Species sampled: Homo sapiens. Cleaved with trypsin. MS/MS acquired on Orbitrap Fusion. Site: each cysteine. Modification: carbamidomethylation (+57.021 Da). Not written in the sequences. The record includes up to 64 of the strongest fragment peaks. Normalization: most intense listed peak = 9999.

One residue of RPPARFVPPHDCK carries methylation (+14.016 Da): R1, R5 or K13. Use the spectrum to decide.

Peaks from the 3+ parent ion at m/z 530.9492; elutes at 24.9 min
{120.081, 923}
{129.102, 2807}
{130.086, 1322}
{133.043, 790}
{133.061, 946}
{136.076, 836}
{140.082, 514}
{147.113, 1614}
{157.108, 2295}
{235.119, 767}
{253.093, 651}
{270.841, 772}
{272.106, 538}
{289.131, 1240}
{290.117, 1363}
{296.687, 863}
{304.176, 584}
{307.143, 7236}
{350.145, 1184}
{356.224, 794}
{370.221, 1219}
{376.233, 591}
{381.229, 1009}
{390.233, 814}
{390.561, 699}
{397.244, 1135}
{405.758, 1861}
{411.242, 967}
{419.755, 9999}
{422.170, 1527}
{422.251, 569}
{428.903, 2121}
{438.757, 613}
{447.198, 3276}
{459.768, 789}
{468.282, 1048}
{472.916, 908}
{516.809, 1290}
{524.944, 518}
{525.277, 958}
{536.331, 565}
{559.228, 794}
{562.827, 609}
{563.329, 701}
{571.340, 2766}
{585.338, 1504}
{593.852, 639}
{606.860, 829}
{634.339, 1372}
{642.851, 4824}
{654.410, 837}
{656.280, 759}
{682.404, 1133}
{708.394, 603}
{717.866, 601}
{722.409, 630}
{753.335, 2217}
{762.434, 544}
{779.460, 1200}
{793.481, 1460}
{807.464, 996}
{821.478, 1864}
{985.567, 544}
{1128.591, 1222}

R5 is the site: RPPAR(+14.02)FVPPHDCK. Take b4 at 422.251 and y12 2+ at 717.866: this evidence fits R5 and not R1. Modification at R5 explains y2 at 307.143, b7 2+ at 419.755 and b11 2+ at 642.851; modification at K13 does not.

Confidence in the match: high
Peak assignments: 419.755 [b7 2+] | 307.143 [y2] | 642.851 [b11 2+] | 447.198 [internal-PPHD] | 129.102 [y1-H2O] | 753.335 [y6] | 821.478 [b7-NH3] | 147.113 [y1] | 422.170 [y3] | 585.338 [b10 2+] | 634.339 [b11-NH3 2+] | 290.117 [y2-NH3] | 130.086 [y1-NH3] | 516.809 [b9 2+] | 289.131 [y2-H2O] | 370.221 [b6 2+] | 350.145 [internal-PHD] | 682.404 [internal-PPAR(+14.02)FV] | 468.282 [b8 2+] | 411.242 [b7-NH3 2+] | 525.277 [prec-NH3 3+] | 120.081 [immonium F] | 296.687 [b5 2+] | 559.228 [y4] | 133.043 [immonium C(cam)] | 459.768 [b8-NH3 2+] | 235.119 [internal-PH] | 656.280 [y5] | 253.093 [internal-HD] | 722.409 [b6-NH3] | 717.866 [y12 2+] | 422.251 [b4] | 524.944 [prec-H2O 3+]